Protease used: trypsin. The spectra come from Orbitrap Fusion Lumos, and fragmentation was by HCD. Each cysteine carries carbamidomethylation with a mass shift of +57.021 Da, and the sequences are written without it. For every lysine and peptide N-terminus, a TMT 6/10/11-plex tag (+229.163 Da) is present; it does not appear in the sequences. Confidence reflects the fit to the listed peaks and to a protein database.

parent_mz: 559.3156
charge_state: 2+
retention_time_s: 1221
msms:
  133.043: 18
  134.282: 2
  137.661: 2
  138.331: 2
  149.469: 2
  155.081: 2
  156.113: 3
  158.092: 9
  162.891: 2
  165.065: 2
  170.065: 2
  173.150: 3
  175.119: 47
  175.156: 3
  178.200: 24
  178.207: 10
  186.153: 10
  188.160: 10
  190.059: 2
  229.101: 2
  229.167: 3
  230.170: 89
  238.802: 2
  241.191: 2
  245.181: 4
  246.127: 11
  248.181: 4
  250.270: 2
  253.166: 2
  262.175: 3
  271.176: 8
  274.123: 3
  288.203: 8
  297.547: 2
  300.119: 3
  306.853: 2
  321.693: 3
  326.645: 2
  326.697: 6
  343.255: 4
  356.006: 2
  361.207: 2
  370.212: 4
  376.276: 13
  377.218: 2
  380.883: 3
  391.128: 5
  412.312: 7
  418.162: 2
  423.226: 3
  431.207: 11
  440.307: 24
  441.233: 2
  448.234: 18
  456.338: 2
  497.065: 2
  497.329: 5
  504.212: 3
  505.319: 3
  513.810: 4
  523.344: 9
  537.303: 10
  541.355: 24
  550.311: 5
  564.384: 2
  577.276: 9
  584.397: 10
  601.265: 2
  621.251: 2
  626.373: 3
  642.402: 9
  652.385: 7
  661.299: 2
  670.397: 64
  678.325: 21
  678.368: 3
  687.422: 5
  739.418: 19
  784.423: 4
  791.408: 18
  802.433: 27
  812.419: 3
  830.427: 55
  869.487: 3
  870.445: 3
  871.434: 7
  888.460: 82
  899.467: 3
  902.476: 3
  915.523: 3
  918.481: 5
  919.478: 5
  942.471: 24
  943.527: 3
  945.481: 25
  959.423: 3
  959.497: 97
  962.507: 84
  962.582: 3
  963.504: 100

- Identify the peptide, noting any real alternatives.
  - PLTECIR (good, 90%)

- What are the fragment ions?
  133.043 [Imm-C(cam)] | 158.092 [y1-NH3] | 175.119 [y1] | 230.170 [intact tag] | 271.176 [y2-NH3] | 288.203 [y2] | 391.128 [internal TEC] | 412.312 [a2] | 431.207 [y3-NH3] | 440.307 [b2] | 448.234 [y3] | 504.212 [internal LTEC] | 523.344 [b3-H2O] | 541.355 [b3] | 550.311 [p-H2O++] | 577.276 [y4] | 642.402 [a4] | 652.385 [b4-H2O] | 661.299 [y5-NH3] | 670.397 [b4] | 678.325 [y5] | 791.408 [y6] | 802.433 [a5] | 812.419 [b5-H2O] | 830.427 [b5]

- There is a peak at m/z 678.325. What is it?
  At m/z 678.325: y5, corresponding to the last 5 residues (TECIR), charge 1+.